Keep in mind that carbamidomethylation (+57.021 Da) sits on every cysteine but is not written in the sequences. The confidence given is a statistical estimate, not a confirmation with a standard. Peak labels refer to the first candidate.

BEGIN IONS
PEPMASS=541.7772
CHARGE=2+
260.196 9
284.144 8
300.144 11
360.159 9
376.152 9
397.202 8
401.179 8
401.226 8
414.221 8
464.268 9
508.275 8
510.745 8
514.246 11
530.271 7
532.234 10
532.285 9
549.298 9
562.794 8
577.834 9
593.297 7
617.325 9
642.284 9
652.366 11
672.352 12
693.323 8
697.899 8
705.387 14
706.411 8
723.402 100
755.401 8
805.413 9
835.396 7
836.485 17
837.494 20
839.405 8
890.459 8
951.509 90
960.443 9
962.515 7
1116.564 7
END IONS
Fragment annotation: 260.196 [y2], 652.366 [y5], 723.402 [y6], 836.485 [y7], 951.509 [y8], 360.159 [b3], 705.387 [y6-H2O], 642.284 [b6-H2O]
Best hit: MDLATQYIK
Confidence: 0.99
Lower-ranked matches: nothing close
Modified residues: none | Elemental formula: C48H79N11O15S | Theoretical neutral mass: 1081.5478 Da | Error: -7.3 ppm | Backbone bonds with an ion: 5 of 8 | Protein: Dynein axonemal heavy chain 17 (Dnah17, Q69Z23) | Organism: Mus musculus | Observed mass: 1081.540 Da | Stretches of unproven order: T5-Y7, I8-K9

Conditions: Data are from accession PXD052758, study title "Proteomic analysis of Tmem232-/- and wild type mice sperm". Source organism: Mus musculus. The sample: material: sperm from caudal epididymis; time: 8 weeks old; multiplexed genotypes: Tmem232 knockout and wild type. Protein digestion was performed with trypsin. Acquired on timsTOF Pro. Where isotope peaks gave a fragment's charge, it was converted to its singly charged m/z.